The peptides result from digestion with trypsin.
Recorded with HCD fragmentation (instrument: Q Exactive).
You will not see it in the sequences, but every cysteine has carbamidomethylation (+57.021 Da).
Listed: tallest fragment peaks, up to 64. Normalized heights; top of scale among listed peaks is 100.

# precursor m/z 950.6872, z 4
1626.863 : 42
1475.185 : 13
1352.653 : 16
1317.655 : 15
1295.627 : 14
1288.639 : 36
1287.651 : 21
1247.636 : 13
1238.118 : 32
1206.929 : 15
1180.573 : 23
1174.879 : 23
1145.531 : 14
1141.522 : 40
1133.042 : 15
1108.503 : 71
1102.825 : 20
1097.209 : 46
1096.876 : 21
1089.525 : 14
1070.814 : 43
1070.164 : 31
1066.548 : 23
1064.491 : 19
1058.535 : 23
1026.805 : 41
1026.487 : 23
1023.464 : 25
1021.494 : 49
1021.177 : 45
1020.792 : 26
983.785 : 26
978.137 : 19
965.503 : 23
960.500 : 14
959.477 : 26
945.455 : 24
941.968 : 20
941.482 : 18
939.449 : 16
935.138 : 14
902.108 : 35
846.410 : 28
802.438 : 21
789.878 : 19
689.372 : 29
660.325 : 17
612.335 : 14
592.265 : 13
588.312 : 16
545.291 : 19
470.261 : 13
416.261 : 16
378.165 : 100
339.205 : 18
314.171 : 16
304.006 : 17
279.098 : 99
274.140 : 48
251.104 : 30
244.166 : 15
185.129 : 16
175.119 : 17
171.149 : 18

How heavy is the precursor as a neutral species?
3798.720 Da, where the mass equals 4 times (m/z − 1.00728).

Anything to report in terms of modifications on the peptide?
Negative.

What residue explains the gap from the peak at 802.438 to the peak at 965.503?
Gap: 163.065 | Match: tyrosine (Y) | Residue mass: 163.063

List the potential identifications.
YDVVDMQDMNNPLSHYWISSSHNTYLTGDQLR (high, 99%)

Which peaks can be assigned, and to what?
175.119 [y1], 251.104 [a2], 279.098 [b2], 314.171 [internal-DVV], 378.165 [b3], 416.261 [y3], 588.312 [y5], 592.265 [b5], 789.878 [y14²⁺], 802.438 [y7], 846.410 [y15²⁺], 939.449 [y16²⁺], 945.455 [y24³⁺], 965.503 [y8], 983.785 [y25³⁺], 1026.487 [y26³⁺], 1066.548 [y9], 1070.164 [y27³⁺], 1089.525 [y18²⁺], 1108.503 [y28³⁺], 1133.042 [y19²⁺], 1141.522 [y29³⁺], 1180.573 [y10], 1238.118 [y21²⁺], 1317.655 [y11], 1475.185 [y25²⁺]